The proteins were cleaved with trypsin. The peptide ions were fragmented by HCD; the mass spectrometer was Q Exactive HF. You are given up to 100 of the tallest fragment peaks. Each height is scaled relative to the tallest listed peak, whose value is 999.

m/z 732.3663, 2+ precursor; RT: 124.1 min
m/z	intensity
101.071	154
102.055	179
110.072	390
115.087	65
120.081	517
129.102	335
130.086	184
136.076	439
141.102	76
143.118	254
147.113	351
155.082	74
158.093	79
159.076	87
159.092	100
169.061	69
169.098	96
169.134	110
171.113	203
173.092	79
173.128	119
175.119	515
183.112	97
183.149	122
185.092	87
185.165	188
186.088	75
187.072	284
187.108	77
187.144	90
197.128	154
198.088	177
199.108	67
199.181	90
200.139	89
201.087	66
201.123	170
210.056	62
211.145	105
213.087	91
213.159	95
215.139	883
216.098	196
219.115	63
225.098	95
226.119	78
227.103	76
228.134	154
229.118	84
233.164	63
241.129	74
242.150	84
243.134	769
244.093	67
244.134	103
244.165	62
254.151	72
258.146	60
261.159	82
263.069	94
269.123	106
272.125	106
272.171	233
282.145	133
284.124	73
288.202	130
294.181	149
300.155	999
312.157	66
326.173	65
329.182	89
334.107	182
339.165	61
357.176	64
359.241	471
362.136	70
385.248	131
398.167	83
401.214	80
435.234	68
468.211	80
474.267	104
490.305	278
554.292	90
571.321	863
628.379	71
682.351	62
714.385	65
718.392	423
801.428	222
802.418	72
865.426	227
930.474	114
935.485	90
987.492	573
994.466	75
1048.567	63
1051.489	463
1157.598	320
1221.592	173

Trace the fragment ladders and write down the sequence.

The precursor ion at m/z 732.3663 carries charge 2+, so its neutral mass is 1462.718 Da.

The y ladder begins at 19.018 (water plus a proton) and is read from the C-terminus:
y1 175.119: +156.101 = R
y2 288.202: +113.083 = L/I
y3 359.241: +71.039 = A
y4 474.267: +115.026 = D
y5 571.321: +97.054 = P
y6 718.392: +147.071 = F
y7 865.426: +147.034 = M(+15.99)
y8 994.466: +129.040 = E
y9 1051.489: +57.023 = G
y11 1221.592: +170.103 = a gap (could be A + V, or G + L/I, in either order)
From: last y ion; to: whole peptide (MH+); difference: 242.13 = a gap (could be E + L/I, or K + N, in either order)

b series, N-terminal end first, starting from the mass of a proton (1.007):
b2 243.134: +242.127 = a gap (could be E + L/I, or K + N, in either order)
b3 300.155: +57.021 = G

b 300.155 plus y 1051.489 differs from the neutral mass plus two protons by 113.09 = L/I

From these steps alone: [242.127]GLGEM[+15.9949]FPDALR. L stands for leucine or isoleucine, which have the same mass.

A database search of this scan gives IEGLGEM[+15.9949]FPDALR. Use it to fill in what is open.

- IE: calculated 242.127, observed 242.127
Its calculated mass is 1462.713 Da, and the precursor gives 1462.718.

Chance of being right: 99%
Explained peaks: 102.055 = imm. E | 120.081 = imm. F | 158.093 = y_1-NH3 | 175.119 = y_1 | 215.139 = a_2 | 228.134 = internal GLG | 243.134 = b_2 | 282.145 = b_3-H2O | 284.124 = internal PDA | 288.202 = y_2 | 300.155 = b_3 | 334.107 = internal GEM[+15.9949] | 357.176 = internal EGLG | 359.241 = y_3 | 474.267 = y_4 | 554.292 = y_5-NH3 | 571.321 = y_5 | 718.392 = y_6 | 801.428 = y_7-CH4SO | 865.426 = y_7 | 930.474 = y_8-CH4SO | 987.492 = y_9-CH4SO | 994.466 = y_8 | 1051.489 = y_9 | 1157.598 = y_11-CH4SO | 1221.592 = y_11